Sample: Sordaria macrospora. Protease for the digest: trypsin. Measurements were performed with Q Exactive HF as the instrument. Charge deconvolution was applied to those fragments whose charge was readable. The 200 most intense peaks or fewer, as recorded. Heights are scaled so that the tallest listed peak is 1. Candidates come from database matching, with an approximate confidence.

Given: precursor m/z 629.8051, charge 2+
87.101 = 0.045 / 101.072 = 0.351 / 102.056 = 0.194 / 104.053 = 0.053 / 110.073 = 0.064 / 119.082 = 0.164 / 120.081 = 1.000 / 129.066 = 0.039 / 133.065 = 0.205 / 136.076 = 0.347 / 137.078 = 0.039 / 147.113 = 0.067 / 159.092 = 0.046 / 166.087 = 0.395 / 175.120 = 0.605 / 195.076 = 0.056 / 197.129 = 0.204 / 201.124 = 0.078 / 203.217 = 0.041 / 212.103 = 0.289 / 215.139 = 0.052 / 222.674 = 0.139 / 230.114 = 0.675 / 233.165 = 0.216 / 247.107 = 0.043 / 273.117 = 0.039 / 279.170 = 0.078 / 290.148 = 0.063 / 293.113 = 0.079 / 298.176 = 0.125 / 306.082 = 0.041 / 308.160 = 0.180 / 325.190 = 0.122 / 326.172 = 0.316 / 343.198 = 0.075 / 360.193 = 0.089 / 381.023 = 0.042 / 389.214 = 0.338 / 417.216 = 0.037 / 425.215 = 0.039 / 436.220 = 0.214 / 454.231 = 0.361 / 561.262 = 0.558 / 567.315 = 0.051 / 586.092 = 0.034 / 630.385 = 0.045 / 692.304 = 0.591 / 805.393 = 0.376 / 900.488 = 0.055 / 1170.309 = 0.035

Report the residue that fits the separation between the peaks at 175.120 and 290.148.
The difference is 115.028, which corresponds to aspartate (D), residue mass 115.027.

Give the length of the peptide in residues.
It has 11 residues.

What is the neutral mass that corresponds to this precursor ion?
M = (m/z − 1.00728) × 2 = 1257.596 Da.

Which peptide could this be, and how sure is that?
1) (-17.03)-QITQLMGDVDR - 90%

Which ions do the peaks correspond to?
101.07 imm. Q, 104.05 imm. M, 175.12 y(1), 197.13 a(2), 212.10 internal-TQ-H2O, 215.14 internal-IT, 230.11 internal-TQ, 273.12 y(2)-NH3, 290.15 y(2), 298.18 a(3), 308.16 b(3)-H2O, 325.19 internal-ITQ-H2O, 326.17 b(3), 343.20 internal-ITQ, 389.21 y(3), 436.22 b(4)-H2O, 454.23 b(4), 561.26 y(5), 567.32 b(5), 692.30 y(6), 805.39 y(7)